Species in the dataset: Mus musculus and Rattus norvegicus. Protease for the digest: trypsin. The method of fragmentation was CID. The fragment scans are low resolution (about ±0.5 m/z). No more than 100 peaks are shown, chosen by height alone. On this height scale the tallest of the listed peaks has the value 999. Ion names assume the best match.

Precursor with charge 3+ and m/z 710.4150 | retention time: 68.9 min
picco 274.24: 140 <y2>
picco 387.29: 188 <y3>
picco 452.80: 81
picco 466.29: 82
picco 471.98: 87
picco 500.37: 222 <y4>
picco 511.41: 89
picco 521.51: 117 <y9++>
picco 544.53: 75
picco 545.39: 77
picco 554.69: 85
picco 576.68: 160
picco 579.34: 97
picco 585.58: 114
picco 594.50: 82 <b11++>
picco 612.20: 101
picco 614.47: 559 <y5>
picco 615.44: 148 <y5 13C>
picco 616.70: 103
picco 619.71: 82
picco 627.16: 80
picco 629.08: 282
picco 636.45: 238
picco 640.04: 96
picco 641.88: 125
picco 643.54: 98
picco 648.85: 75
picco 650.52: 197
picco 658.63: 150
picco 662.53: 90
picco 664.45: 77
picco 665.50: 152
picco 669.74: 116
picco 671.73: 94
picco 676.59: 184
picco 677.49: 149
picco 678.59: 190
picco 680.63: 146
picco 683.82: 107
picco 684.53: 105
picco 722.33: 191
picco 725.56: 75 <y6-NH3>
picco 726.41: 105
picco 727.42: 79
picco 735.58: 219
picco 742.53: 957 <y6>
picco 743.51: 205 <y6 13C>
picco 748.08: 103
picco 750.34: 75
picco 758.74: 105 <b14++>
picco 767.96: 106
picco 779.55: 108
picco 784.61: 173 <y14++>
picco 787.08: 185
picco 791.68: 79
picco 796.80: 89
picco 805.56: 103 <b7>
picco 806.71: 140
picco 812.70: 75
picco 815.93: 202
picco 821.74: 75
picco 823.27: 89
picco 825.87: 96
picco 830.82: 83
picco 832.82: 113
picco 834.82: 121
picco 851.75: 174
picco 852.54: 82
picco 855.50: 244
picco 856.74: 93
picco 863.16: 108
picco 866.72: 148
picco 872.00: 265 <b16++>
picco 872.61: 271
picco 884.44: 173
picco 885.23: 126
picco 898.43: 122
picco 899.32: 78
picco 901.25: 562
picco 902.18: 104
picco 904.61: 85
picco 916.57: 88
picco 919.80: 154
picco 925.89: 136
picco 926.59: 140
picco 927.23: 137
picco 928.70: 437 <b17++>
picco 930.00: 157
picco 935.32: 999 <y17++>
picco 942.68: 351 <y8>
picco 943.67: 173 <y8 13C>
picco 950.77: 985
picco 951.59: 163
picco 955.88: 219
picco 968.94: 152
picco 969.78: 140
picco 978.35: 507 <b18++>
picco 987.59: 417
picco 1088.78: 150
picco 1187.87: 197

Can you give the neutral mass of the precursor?
The value is 2128.223 Da, the product of (m/z − 1.00728) and 3.

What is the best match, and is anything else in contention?
IFTSLDKPSVVSLQNLIVR
Match confidence: confident
Lower-ranked matches: -

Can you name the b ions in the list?
b7, b11, b14, b16, b17 and b18.

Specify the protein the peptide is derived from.
Rho guanine nucleotide exchange factor 2 (Arhgef2, Q60875, Mus musculus), residues 512 to 530; number of other genes with the same peptide: 2.

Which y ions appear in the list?
y2, y3, y4, y5, y6, y8, y9, y14 and y17.